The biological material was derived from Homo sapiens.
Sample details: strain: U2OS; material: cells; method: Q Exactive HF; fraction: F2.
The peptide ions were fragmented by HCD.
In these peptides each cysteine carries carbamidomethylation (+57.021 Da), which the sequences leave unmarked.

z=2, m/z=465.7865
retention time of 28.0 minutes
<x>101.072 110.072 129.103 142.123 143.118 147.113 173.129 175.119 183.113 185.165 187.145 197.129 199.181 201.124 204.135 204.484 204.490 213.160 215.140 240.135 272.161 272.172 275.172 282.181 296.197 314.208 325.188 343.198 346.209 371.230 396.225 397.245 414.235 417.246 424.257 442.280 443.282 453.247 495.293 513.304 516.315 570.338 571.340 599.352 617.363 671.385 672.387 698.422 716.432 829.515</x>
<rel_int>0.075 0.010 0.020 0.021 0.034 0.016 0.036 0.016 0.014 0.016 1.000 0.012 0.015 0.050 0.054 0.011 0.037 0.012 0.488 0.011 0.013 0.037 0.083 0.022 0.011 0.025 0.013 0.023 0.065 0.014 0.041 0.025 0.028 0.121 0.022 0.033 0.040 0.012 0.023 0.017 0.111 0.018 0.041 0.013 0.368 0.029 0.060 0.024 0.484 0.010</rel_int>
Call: TLVTVAAAGK, confident, 99%
Chemical formula: C41H75N11O13
Precursor error: +4.1 ppm
Cleavages seen: 9 of 9
Source protein: Transcriptional repressor protein YY1 (YY1, P25490)
Order taken from the database: none
Peak annotations:
- a2, 187.145
- b2, 215.140
- y8, 716.432
- y7, 617.363
- y5, 417.246
- y6, 516.315
- y3, 275.172
- y4, 346.209
- y2, 204.135
- int. VT, 201.124
- int. VT-CO, 173.129
- b3, 314.208
- b4-H2O, 397.245
- y8-H2O, 698.422
- int. TVAA, 343.198
- y1-H2O, 129.103
- int. LV-CO, 185.165
- y1, 147.113
- int. VTVA, 371.230
- int. VT-H2O, 183.113
- int. TVA, 272.161
- y7-H2O, 599.352
- int. LV, 213.160
- b2-H2O, 197.129
- b3-H2O, 296.197
- y9, 829.515